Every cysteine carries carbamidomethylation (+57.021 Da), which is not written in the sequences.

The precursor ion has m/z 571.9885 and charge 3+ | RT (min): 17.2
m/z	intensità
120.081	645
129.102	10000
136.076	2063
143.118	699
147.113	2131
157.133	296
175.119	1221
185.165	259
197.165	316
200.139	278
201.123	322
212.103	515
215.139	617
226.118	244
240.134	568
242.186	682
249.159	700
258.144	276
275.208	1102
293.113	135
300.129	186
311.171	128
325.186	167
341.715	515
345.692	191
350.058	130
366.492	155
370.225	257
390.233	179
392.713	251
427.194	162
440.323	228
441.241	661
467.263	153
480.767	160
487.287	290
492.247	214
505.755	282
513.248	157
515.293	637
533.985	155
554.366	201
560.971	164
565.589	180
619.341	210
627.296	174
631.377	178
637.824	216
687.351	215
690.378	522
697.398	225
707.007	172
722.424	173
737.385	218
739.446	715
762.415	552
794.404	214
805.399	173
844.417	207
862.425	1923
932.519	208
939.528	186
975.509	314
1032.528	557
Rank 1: KIVVNQGLGDATQDKK, 99%
Modifications: none | Molecular formula: C73H128N22O25 | Calculated monoisotopic mass: 1712.9421 Da | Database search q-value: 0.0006 | Observed mass: 1712.944 Da | Order not shown by the fragments: K1-I2, T12-Q13
Peak annotations:
y1-H2O: 129.10
y1: 147.11
y8: 862.43
y2: 275.21
b7: 739.45
b2: 242.19
y10: 1032.53
y6: 690.38
b6²⁺: 341.72
y9: 975.51
b7²⁺: 370.23
b4: 440.32
y12²⁺: 637.82
y13²⁺: 687.35
y5: 619.34
y8-H2O: 844.42
b5: 554.37
y6²⁺: 345.69
internal-NQG: 300.13
y3: 390.23
b7-NH3: 722.42
y7: 805.40

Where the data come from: Digestion was done with trypsin. Instrument: Q Exactive HF.